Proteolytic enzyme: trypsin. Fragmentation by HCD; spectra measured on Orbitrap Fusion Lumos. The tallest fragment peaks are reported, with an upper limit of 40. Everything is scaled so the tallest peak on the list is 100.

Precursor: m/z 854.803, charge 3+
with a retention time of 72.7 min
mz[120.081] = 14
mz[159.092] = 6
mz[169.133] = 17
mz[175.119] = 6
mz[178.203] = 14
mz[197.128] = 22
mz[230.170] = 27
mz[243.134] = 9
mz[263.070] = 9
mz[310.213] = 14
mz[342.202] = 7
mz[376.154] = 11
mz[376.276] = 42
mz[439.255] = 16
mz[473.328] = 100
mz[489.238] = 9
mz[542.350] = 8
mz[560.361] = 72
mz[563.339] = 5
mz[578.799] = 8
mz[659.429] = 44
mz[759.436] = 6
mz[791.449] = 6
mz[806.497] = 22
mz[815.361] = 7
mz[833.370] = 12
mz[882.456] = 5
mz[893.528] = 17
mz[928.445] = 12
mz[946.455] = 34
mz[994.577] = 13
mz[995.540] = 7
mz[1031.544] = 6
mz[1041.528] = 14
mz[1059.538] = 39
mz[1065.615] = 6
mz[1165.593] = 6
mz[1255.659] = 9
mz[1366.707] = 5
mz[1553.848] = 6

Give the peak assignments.
120.08 [imm F] | 169.13 [int PV-CO] | 197.13 [int PV] | 230.17 [whole tag] | 243.13 [int IE] | 263.07 [int DM[Oxidation]] | 310.21 [int LPV] | 342.20 [b3] | 376.15 [int IDM[Oxidation]] | 376.28 [y1] | 439.26 [int PVIE] | 473.33 [y2] | 489.24 [b4] | 542.35 [y3-H2O] | 560.36 [y3] | 659.43 [y4] | 806.50 [y5] | 882.46 [b9-CH4SO] | 893.53 [y6] | 928.45 [b9-H2O] | 946.46 [b9] | 994.58 [y7] | 995.54 [b10-CH4SO] | 1031.54 [a10] | 1041.53 [b10-H2O] | 1059.54 [b10] | 1065.62 [y8] | 1255.66 [b12]

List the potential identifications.
LIDM[Oxidation]LSEAGLPVIEATSFVSPK[TMT6plex], probability 99%

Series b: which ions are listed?
b3, b4, b9, b10 and b12.

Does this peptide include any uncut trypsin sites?
Missed sites: 0.

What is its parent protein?
Hydroxymethylglutaryl-CoA lyase, mitochondrial (Hmgcl, P38060), residues 59 to 80.

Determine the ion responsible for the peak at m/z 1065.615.
The signal at m/z 1065.615 corresponds to y8, namely the last 8 residues (ATSFVSPK), charge 1+.